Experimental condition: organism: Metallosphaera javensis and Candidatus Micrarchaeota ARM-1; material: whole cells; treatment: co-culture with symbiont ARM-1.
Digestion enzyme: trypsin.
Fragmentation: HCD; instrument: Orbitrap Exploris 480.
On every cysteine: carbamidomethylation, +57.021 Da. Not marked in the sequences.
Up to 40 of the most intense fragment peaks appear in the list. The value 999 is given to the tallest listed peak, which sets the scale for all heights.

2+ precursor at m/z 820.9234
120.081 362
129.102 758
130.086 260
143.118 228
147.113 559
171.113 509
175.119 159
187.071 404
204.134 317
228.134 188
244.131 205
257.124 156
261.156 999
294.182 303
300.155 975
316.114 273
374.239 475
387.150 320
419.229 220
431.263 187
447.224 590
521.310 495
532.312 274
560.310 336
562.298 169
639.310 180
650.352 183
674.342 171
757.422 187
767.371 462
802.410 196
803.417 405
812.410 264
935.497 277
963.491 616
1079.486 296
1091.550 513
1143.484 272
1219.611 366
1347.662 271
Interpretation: (pyro)-QLREEAGPVQQQFK (99%)
Calculated mass: 1639.8318 Da; Matched intensity: 40%; Cleavages seen: 7 of 13; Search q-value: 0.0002; Neutral mass: 1639.832 Da
Ion assignments: [(120.081, "immonium F"), (129.102, "y(1)-18"), (130.086, "y(1)-17"), (147.113, "y(1)"), (294.182, "y(2)"), (387.150, "int(EEAG)"), (639.310, "b(5)"), (674.342, "b(12)^2+"), (767.371, "b(7)"), (812.410, "p-17^2+"), (935.497, "a(9)"), (963.491, "b(9)"), (1091.550, "b(10)"), (1219.611, "b(11)"), (1347.662, "b(12)")]